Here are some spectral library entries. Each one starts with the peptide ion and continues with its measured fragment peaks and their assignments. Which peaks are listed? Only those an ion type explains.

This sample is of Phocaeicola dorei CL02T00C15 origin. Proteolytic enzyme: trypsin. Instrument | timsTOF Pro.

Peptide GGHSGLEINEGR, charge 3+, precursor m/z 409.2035
232.14	12	y2
252.11	5	b3
339.15	9	b4
343.17	6	y3-H2O
361.18	13	y3
378.15	6	b5-H2O
395.21	6	int(HSGL)
396.16	8	b5
424.21	5	b9-H2O 2+
457.22	5	y4-H2O
458.20	15	y4-NH3
475.23	100	y4
481.25	14	a6
491.23	7	b6-H2O
509.25	44	b6
571.29	14	y5-NH3
588.31	43	y5
610.29	7	a7
620.28	15	b7-H2O
638.29	62	b7
717.35	6	y6
Estimated probability: 99%